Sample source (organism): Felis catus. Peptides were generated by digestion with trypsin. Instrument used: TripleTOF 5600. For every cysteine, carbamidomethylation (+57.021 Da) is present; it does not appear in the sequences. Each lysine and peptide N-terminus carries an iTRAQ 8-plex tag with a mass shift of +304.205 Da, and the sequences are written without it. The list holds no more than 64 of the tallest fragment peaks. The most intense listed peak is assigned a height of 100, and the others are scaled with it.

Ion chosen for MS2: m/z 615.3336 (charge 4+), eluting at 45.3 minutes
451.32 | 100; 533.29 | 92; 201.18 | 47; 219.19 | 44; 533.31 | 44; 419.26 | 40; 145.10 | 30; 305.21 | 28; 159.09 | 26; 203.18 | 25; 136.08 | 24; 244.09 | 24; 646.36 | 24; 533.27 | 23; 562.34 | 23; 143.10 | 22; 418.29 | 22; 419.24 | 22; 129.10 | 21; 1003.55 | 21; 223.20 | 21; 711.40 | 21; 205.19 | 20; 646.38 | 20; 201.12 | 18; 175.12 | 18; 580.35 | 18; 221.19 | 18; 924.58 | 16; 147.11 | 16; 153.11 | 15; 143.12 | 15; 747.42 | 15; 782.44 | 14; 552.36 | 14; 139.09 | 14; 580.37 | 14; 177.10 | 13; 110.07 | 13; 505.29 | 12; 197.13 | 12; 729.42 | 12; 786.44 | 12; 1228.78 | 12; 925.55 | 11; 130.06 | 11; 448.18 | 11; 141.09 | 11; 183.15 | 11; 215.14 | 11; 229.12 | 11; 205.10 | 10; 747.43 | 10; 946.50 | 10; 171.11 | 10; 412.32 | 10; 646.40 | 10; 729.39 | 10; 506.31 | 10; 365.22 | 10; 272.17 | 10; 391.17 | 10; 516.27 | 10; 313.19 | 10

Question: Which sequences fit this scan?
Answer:
  NNITAQGFQDIAVAMEK	0.99

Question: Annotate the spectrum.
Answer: 451.32 y1, 580.35 y2, 711.40 y3, 782.44 y4, 533.31 y7 2+, 419.26 b1, 533.29 b2, 646.38 b3, 747.43 b4, 1003.55 b7, 562.34 y2-H2O, 516.27 b2-NH3, 729.42 b4-H2O, 505.29 a2